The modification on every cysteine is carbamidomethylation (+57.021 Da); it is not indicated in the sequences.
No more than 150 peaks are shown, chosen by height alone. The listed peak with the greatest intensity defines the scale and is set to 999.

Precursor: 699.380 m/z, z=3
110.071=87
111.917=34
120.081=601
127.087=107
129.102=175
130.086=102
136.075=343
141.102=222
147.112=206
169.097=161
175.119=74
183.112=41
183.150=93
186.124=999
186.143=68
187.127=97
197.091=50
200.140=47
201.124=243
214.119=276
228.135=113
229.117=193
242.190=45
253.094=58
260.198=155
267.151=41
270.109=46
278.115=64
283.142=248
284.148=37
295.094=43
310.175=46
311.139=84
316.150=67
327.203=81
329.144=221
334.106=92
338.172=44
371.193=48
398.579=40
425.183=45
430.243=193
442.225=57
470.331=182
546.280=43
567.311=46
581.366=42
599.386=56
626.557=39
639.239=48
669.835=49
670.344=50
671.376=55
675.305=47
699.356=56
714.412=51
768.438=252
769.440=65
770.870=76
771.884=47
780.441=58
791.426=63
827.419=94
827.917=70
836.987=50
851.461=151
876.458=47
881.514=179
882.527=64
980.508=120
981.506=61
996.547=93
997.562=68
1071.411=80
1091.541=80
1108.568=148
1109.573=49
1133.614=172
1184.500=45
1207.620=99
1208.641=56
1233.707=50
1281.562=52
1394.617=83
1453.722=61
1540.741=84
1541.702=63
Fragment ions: 120.081 [imm(F)], 136.075 [imm(Y)], 768.438 [y7], 283.142 [a2], 430.243 [y4], 881.514 [y8], 1133.614 [y10], 996.547 [y9], 110.071 [imm(H)], 311.139 [b2], 327.203 [int NLV], 175.119 [y1], 769.440 [y7 iso1], 671.376 [y6], 567.311 [y10^2], 425.183 [b3], 284.148 [a2 iso1]
Best candidate: FYNLVVQVHDLPQIPASR [0.99]
Formula: C97H150N26O26
Bonds covered: 9 of 17
Protein match: Protocadherin Fat 4 (FAT4, Q6V0I7)
Location: 2013-2030
Measured neutral mass: 2095.118 Da
Peptide ends: one end was not made by the enzyme

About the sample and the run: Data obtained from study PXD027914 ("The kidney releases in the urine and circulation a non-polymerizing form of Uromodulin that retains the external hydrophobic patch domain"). Sample organism: Homo sapiens. Sample details: material: urine; method: Orbitrap Exploris 480, FAIMS 3 compensation voltages, 180 min gradient. The enzyme used for digestion was trypsin. The peptide ions were fragmented by HCD.